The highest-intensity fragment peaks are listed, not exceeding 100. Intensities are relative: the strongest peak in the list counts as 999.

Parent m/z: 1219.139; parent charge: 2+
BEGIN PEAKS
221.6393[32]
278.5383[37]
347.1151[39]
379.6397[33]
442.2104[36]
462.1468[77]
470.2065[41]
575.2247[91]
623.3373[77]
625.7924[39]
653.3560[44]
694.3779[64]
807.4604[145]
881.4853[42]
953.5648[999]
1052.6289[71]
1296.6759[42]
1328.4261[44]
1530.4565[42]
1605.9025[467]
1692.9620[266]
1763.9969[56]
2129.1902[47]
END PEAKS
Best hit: VDC[Carbamidomethyl]WLASPVIDEVPPDTLVAIK (60%)
Neutral mass: 2436.263 Da
Annotated peaks:
953.56,y9
1052.63,y10
1605.90,y15
1692.96,y16
1764.00,y17
347.12,internal C[Carbamidomethyl]W
462.15,internal DC[Carbamidomethyl]W
575.22,internal DC[Carbamidomethyl]WL
623.34,internal PPDTLV

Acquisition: The sample derives from Nitrososphaera viennensis EN76. Sample details: strain: EN76; material: cells; treatment: copper limitation (TETA chelator); time: 13 days; extract: TRIzol protein extract. For digestion, trypsin was used. Source instrument: Q Exactive Plus. Where isotope peaks gave a fragment's charge, it was converted to its singly charged m/z.